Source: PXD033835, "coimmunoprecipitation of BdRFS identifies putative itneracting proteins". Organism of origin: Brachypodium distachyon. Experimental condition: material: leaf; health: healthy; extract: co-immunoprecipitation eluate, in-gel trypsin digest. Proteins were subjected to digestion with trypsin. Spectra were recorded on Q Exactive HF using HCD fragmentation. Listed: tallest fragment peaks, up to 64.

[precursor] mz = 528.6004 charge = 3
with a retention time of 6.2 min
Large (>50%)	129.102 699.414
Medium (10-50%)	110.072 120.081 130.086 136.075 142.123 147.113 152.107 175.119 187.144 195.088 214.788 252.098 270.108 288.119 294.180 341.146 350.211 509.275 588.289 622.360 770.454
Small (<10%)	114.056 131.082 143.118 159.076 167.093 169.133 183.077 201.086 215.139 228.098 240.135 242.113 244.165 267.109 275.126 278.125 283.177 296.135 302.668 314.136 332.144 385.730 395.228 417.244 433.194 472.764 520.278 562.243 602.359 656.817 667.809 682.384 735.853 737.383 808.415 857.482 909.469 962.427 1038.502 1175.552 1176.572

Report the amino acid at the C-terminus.
That is lysine (K).

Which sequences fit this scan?
LTGHHETADINTFK - 99%

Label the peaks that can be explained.
129.102 is y1-18; 270.108 is int TAD-18; 110.072 is immonium H; 147.113 is y1; 187.144 is a2; 120.081 is immonium F; 288.119 is int TAD; 130.086 is y1-17; 294.180 is y2; 622.360 is y5; 509.275 is y4; 588.289 is y10(2+); 909.469 is y8; 244.165 is a3; 735.853 is y13(2+); 296.135 is int TGH; 215.139 is b2; 737.383 is y6; 808.415 is y7; 1175.552 is y10; 1038.502 is y9; 395.228 is y3; 278.125 is int TGH-18; 962.427 is b9; 433.194 is int TGHH; 332.144 is int GHH; 656.817 is y11(2+)

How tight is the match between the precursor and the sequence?
m/z calculated: 528.5986. Resulting error: +3.4 ppm.

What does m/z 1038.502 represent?
The peak at m/z 1038.502 is the ion y9, which here means the last 9 residues (ETADINTFK), charge 1+.

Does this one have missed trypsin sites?
No missed cleavages.

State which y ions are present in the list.
y1, y2, y3, y4, y5, y6, y7, y8, y9, y10, y11 and y13.